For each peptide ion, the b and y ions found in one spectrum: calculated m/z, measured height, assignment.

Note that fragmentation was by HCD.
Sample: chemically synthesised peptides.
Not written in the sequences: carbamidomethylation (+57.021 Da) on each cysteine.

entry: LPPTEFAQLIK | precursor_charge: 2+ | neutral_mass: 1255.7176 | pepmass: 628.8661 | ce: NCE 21
m/z	intensity	Annotation
572.324	100	y10(2+)
1046.588	59	y9
211.144	38	b2
523.798	23	y9(2+)
719.445	3	y6
147.113	3	y1
949.535	2	y8
538.287	2	b5
1110.619	2	b10
848.488	2	y7
997.535	1	b9
308.197	1	b3
260.197	1	y2
373.281	1	y3
685.356	1	b6
1143.641	1	y10
409.245	1	b4
884.451	1	b8
501.340	1	y4
756.393	1	b7

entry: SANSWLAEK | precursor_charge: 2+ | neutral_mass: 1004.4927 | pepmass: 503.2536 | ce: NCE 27
m/z	intensity	Annotation
847.431	100	y7
159.076	54	b2
733.388	45	y6
646.356	28	y5
347.193	24	y3
460.277	20	y4
147.113	12	y1
424.219	10	y7(2+)
276.155	8	y2
273.119	6	b3
918.468	6	y8
360.151	5	b4
459.738	2	y8(2+)
546.231	1	b5
859.394	1	b8
367.198	1	y6(2+)
659.315	1	b6
730.352	1	b7
323.682	1	y5(2+)

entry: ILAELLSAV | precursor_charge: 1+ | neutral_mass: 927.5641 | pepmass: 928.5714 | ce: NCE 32
m/z	intensity	Annotation
427.255	100	b4
540.339	54	b5
227.175	22	b2
298.213	17	b3
653.423	8	b6
276.155	4	y3
740.455	3	b7
389.239	3	y4
502.324	2	y5
811.492	2	b8
189.123	2	y2
631.366	1	y6
118.086	1	y1

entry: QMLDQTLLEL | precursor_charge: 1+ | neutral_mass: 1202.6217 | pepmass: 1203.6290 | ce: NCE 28
m/z	intensity	Annotation
830.408	100	b7
717.324	86	b6
488.217	67	b4
943.492	62	b8
1072.534	46	b9
373.190	42	b3
616.276	41	b5
260.106	27	b2
374.229	8	y3